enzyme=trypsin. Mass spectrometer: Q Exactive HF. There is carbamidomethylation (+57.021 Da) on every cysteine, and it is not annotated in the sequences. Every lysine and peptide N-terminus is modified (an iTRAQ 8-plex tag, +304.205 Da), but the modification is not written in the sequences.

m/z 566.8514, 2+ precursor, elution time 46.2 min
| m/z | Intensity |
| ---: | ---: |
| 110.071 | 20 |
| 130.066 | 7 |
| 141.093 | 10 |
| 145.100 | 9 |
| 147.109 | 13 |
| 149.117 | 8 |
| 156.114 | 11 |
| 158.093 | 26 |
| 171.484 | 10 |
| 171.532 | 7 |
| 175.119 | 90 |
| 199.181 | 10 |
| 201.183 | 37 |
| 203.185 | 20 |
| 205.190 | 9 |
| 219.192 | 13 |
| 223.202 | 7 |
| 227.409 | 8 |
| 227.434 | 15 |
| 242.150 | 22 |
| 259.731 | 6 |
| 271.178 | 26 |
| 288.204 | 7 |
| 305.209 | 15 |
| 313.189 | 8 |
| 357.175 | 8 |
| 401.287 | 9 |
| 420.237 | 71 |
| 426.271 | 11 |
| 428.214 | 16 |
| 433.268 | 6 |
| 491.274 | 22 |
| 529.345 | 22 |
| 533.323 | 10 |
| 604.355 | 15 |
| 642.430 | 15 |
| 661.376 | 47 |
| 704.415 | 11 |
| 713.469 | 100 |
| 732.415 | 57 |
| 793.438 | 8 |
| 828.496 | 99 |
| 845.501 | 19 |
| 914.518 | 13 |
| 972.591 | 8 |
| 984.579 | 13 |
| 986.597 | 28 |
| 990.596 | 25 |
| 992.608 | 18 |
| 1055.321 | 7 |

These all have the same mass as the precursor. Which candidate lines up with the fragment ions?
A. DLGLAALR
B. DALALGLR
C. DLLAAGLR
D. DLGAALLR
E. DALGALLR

E, DALGALLR. b and y ions matched to peaks: 6 for A, 9 for B, 6 for C, 9 for D and 12 for E.

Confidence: very strong
Peak assignments: 175.119 -> y1 +R, 288.204 -> y2 +L, 401.287 -> y3 +L, 529.345 -> y5 +GA, 642.430 -> y6 +L, 713.469 -> y7 +A, 420.237 -> b1 +D, 491.274 -> b2 +A, 604.355 -> b3 +L, 661.376 -> b4 +G, 732.415 -> b5 +A, 845.501 -> b6 +L, 158.093 -> y1-NH3, 271.178 -> y2-NH3, 242.150 -> internal ALG, 313.189 -> internal ALGA